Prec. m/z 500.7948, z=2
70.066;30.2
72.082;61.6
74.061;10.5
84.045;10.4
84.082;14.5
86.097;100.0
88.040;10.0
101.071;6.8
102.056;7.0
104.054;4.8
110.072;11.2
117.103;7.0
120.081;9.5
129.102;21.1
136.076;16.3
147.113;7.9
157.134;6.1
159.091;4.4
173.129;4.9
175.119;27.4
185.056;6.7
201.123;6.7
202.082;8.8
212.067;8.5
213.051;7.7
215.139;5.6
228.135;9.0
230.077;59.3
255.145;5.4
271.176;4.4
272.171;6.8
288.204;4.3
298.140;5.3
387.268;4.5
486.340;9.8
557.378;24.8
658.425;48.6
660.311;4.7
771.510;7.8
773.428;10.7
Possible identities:
  DNITAVVLR - 0.99
Elemental formula: C43H77N13O14; Matched intensity: 66%; Bond coverage: 7 of 8; From protein: Serine/threonine protein phosphatase (MXAN_1412, Q1DCF4); Protein's organism: Myxococcus xanthus; Precursor neutral mass: 999.575 Da
Identified fragments:
mz,ion
72.082,imm V
74.061,imm T
86.097,imm L/I
88.040,a1
175.119,y1
202.082,a2
212.067,b2-H2O
213.051,b2-NH3
215.139,internal-IT
228.135,internal-NI
230.077,b2
271.176,y2-NH3
288.204,y2
387.268,y3
486.340,y4
557.378,y5
658.425,y6
771.510,y7

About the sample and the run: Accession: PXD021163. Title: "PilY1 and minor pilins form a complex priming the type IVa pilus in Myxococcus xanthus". Material from Myxococcus xanthus DK 1622 was analysed. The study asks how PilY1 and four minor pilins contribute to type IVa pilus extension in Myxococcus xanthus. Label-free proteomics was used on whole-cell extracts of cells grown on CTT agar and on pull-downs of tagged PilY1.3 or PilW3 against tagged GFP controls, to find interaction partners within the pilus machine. The sample: strain: DK1622 derivative. The protein sample was treated with trypsin for digestion. Instrument | Q Exactive.